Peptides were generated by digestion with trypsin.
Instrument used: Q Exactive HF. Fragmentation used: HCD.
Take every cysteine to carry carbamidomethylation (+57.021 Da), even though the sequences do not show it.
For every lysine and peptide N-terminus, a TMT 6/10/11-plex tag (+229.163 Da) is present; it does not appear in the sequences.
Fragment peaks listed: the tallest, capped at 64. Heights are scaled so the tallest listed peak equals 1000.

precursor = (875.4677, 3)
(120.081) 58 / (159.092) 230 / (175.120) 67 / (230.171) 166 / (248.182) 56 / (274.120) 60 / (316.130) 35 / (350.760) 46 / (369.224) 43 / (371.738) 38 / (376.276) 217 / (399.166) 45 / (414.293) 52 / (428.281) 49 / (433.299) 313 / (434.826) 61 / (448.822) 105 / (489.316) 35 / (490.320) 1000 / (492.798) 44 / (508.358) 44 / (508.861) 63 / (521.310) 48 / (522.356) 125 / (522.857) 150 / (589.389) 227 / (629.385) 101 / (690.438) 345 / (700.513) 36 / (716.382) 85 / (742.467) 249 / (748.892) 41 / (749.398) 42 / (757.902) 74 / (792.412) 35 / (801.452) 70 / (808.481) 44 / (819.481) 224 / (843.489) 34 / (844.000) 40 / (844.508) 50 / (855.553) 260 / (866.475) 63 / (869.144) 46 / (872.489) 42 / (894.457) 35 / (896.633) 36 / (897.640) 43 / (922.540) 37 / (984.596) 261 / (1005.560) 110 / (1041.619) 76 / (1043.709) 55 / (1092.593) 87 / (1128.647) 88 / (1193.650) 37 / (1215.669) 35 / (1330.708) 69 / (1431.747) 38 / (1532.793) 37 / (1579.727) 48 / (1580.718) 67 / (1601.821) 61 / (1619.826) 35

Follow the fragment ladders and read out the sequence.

The precursor's neutral mass is 2623.381 Da, given m/z 875.4677 and charge 3+.

For the y series, read from the C-terminus and start from water plus a proton (19.018):
y1 376.276: +357.258 = K(+229.16)
y2 433.299: +57.023 = G
y3 490.320: +57.021 = G
y4 589.389: +99.069 = V
y5 690.438: +101.049 = T
y6 819.481: +129.043 = E
y7 1005.560: +186.079 = W
y8 1092.593: +87.033 = S
y9 1193.650: +101.057 = T
How far from the last y ion to MH+? 1430.74 = a gap that this step does not resolve

The b series goes from the N-terminus, and its starting value is a proton (1.007):
b2 414.293: +413.286 = a gap that could be A + L/I, after taking off the terminal +229.16
b4 629.385: +215.092 = a gap that could be N + T, or Q + S
b5 742.467: +113.082 = L/I
b6 855.553: +113.086 = L/I
b7 984.596: +129.043 = E
b8 1041.619: +57.023 = G
b9 1128.647: +87.028 = S
b10 1215.669: +87.022 = S
b11 1330.708: +115.039 = D
b12 1431.747: +101.039 = T
b13 1532.793: +101.046 = T
b14 1619.826: +87.033 = S

These steps get as far as <gap 413.286><gap 215.092>LLEGSSDTTSWETVGGK, leaving the gaps open. Leu and Ile weigh the same, so both are written L.

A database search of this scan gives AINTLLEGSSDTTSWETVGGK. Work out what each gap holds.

(+229.16)-AI weighs 413.284, for the gap of 413.286.
NT weighs 215.091, for the gap of 215.092.
Its calculated mass is 2623.375 Da, and the precursor gives 2623.381.

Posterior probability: 99%
Peaks accounted for: 159.092 immonium W | 230.171 whole tag | 274.120 SW internal | 316.130 WE internal | 376.276 y1 | 414.293 b2 | 433.299 y2 | 490.320 y3 | 589.389 y4 | 629.385 b4 | 690.438 y5 | 742.467 b5 | 819.481 y6 | 855.553 b6 | 984.596 b7 | 1005.560 y7 | 1041.619 b8 | 1092.593 y8 | 1128.647 b9 | 1193.650 y9 | 1215.669 b10 | 1330.708 b11 | 1431.747 b12 | 1532.793 b13 | 1601.821 b14-18 | 1619.826 b14